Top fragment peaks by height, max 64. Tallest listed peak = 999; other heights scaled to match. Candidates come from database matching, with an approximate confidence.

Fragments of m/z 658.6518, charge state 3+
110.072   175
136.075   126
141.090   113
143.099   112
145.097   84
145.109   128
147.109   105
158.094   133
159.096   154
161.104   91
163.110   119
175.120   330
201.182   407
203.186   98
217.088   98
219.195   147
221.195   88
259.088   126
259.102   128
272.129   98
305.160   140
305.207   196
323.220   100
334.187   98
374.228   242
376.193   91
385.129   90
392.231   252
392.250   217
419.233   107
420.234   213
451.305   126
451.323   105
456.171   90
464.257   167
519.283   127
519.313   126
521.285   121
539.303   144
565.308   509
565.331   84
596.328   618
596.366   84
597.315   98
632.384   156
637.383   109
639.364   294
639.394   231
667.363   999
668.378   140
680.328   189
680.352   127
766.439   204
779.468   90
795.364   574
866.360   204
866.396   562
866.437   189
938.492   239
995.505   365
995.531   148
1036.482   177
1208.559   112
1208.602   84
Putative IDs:
- (itraq8)-SFGAVGDGLADDTAAFR (0.99)
Mods: an iTRAQ 8-plex tag on the N-terminus; Formula: C79[13C]7H132N23[15N]O29; Calculated monoisotopic mass: 1972.9797 Da; Matched intensity: 50%; Backbone bonds with an ion: 13 of 16; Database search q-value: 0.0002; Source protein: Polygalacturonase (Ahy_A03g010368, A0A445DLY4); Taxon: Arachis hypogaea; Residues the ladder does not order: G6-D7, A14-F16
Interpreted peaks: y1 = 175.120 | y4 = 464.257 | y5 = 565.308 | y6 = 680.328 | y7 = 795.364 | y8 = 866.396 | y10 = 1036.482 | y12 = 1208.559 | b1 = 392.250 | b2 = 539.303 | b3 = 596.328 | b4 = 667.363 | b5 = 766.439 | b7 = 938.492 | b8 = 995.505 | y1-NH3 = 158.094 | y2-NH3 = 305.160 | y3-NH3 = 376.193 | b2-H2O = 521.285 | whole tag = 305.207

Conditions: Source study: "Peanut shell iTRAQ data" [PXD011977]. Source organism: Arachis hypogaea. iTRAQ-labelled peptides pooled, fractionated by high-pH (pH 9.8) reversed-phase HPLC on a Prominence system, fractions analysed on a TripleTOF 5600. Recorded for this sample: run type: fraction series; material: shell; extract: high-pH reversed-phase peptide fraction; itraq channels: mixed treatment conditions. Enzyme: trypsin. The instrument in this experiment was TripleTOF 5600.